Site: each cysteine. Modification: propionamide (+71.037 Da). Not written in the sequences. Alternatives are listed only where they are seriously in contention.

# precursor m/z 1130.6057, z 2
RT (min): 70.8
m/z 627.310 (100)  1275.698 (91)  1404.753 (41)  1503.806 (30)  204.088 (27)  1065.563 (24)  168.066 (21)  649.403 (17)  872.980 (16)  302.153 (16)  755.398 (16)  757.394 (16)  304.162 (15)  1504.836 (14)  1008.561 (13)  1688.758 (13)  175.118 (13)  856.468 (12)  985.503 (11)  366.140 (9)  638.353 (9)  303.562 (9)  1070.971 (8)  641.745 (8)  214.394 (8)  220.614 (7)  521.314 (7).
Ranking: {"MGLVDQLVEPLGPGVKPPEER": "99%"}
Modified residues: none
Chemical formula: C100H166N26O31S
Calculated mass: 2259.1933 Da
Mass error: +1.6 ppm
Intensity explained: 74%
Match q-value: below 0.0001
Observed mass: 2259.197 Da
Order not fixed by the main ion series: M1-L3, V4-D5, Q6-L7, P10-L11, P13-V15, P17-E19
Explained peaks:
m/z 627.310 (100) [y5]  1275.698 (91) [y12]  1404.753 (41) [y13]  1503.806 (30) [y14]  204.088 (27) [unassigned]  1065.563 (24) [y10]  168.066 (21) [unassigned]  649.403 (17) [unassigned]  872.980 (16) [y16++]  302.153 (16) [b3]  755.398 (16) [y6]  757.394 (16) [b7]  304.162 (15) [y2]  1504.836 (14) [unassigned]  1008.561 (13) [y9]  1688.758 (13) [unassigned]  175.118 (13) [y1]  856.468 (12) [b8]  985.503 (11) [b9]  366.140 (9) [unassigned]  638.353 (9) [y12++]  303.562 (9) [unassigned]  1070.971 (8) [unassigned]  641.745 (8) [unassigned]  214.394 (8) [unassigned]  220.614 (7) [unassigned]  521.314 (7) [unassigned].

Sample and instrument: Organism(s): Bos taurus. Conditions of this sample: strain: German Holstein; material: kidney cortex and medulla; medium: total mixed ration, 15% crude protein. Proteolysis was carried out with trypsin. Mass spectrometer used: Q Exactive HF.